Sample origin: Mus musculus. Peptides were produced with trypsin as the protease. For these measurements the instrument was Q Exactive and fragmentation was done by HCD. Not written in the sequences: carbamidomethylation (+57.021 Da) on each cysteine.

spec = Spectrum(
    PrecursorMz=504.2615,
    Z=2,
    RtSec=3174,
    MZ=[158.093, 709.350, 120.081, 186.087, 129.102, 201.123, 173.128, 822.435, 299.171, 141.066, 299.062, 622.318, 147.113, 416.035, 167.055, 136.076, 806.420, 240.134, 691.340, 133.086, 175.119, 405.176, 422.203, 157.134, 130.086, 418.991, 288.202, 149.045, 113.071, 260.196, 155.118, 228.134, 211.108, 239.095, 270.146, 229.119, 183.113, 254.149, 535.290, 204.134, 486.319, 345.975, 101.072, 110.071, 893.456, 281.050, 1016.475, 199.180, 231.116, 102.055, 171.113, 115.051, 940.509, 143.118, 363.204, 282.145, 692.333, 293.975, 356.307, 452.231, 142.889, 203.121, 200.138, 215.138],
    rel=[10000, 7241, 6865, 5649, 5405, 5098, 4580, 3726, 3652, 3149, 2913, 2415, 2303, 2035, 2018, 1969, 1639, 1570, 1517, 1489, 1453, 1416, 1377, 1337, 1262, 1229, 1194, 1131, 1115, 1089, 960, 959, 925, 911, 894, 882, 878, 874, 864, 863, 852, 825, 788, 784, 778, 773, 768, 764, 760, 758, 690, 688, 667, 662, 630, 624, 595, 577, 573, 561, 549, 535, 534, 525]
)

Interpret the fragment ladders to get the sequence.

With m/z 504.2615 and charge 2+, the precursor has a neutral mass of 1006.508 Da.

y ladder, read from the C-terminal end, beginning with water plus a proton (19.018):
y1 147.113: +128.095 = K
y2 204.134: +57.021 = G
y ion 422.203: +218.069 = a gap (could be A + M(+15.99), or M + S, in either order)
y ion 535.290: +113.087 = L/I
y ion 622.318: +87.028 = S
y ion 709.350: +87.032 = S
y ion 822.435: +113.085 = L/I
Last y ion to whole peptide (MH+): 185.08 = a gap (could be A + N, or G + Q, in either order)

b ladder, starting at 1.007 for a proton, read from the N-terminus:
b2 186.087: +185.080 = a gap (could be A + N, or G + Q, in either order)
b3 299.171: +113.084 = L/I

Putting the steps together: [gap 185.080]LSSL[gap 218.069]GK. This is not a full sequence. Mass does not tell L from I, so L stands for either.

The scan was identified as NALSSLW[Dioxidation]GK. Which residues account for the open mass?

NA weighs 185.080, for the gap of 185.080.
W[Dioxidation] weighs 218.069, for the gap of 218.069.
Its calculated mass is 1006.508 Da, and the precursor gives 1006.508.

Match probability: 0.90
Peak assignments: 129.102 -> y1-H2O, 130.086 -> y1-NH3, 147.113 -> y1, 158.093 -> a2, 186.087 -> b2, 204.134 -> y2, 282.145 -> b3-NH3, 299.171 -> b3, 405.176 -> y3-NH3, 422.203 -> y3, 535.290 -> y4, 622.318 -> y5, 691.340 -> y6-H2O, 709.350 -> y6, 822.435 -> y7